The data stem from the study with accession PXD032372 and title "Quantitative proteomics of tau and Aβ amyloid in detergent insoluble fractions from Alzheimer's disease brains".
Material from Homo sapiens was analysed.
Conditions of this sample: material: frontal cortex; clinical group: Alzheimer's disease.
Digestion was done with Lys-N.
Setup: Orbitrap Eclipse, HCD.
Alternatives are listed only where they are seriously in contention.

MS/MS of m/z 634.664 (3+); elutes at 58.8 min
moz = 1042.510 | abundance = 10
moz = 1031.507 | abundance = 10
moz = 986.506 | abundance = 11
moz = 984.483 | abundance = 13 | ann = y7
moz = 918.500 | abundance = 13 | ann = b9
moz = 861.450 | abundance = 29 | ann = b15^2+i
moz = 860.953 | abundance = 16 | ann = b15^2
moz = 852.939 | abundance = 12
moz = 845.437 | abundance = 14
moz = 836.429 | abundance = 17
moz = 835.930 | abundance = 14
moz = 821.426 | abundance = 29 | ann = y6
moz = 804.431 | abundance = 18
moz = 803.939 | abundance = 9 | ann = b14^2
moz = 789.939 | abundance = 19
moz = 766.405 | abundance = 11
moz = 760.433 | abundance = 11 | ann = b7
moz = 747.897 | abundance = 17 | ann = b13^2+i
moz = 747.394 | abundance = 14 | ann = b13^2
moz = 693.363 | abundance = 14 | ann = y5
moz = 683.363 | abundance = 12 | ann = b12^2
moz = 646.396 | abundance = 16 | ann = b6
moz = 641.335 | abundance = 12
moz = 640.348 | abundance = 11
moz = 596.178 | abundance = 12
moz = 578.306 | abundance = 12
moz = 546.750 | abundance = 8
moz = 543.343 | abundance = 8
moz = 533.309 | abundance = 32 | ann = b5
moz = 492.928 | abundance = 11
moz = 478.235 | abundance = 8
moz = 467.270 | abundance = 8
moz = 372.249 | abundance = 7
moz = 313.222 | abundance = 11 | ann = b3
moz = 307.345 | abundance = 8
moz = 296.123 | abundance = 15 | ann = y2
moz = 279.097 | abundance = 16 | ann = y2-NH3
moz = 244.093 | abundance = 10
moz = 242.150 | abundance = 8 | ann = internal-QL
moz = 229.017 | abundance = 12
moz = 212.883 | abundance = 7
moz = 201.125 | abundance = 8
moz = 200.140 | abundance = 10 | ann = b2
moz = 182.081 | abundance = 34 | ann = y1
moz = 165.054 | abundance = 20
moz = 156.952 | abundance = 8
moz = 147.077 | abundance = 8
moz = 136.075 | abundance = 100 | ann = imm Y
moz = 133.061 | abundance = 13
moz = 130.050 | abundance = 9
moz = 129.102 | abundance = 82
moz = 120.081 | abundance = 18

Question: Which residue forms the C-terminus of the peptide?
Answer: It is tyrosine (Y).

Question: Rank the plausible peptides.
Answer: KAIGYLNTGYQRQLNY [high, 99%]

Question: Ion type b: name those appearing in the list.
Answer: b2, b3, b5, b6, b7, b9, b12, b13, b14 and b15.

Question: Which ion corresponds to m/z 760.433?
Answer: The ion b7 gives the peak at m/z 760.433; it corresponds to the first 7 residues (KAIGYLN), charge 1+.

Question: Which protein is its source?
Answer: Alpha-2-macroglobulin (A2M, P01023), residues 1003 to 1018.